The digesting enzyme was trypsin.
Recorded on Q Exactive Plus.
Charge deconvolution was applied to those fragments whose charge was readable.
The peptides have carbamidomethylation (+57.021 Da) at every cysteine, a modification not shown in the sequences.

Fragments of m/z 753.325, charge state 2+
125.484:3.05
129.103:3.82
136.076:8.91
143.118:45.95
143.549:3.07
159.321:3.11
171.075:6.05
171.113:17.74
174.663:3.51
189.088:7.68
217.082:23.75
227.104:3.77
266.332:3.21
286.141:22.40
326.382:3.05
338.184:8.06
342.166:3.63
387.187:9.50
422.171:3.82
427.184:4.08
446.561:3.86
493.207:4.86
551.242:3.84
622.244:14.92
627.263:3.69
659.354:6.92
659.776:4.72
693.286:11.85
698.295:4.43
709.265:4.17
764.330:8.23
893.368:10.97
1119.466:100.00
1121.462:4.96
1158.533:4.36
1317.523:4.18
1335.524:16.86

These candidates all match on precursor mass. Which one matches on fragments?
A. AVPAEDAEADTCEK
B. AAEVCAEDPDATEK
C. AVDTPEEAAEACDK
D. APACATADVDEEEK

C: AVDTPEEAAEACDK.

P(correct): 99%
Ions assigned: y3 = 422.171 | y4 = 493.207 | y5 = 622.244 | y6 = 693.286 | y7 = 764.330 | y8 = 893.368 | y10 = 1119.466 | y12 = 1335.524 | b2 = 171.113 | b3 = 286.141 | b4 = 387.187 | y1-H2O = 129.103 | y12-H2O = 1317.523 | a2 = 143.118 | internal-DT-CO = 189.088 | internal-DT = 217.082 | internal-PE = 227.104 | internal-PEEA = 427.184 | internal-PEEAAE = 627.263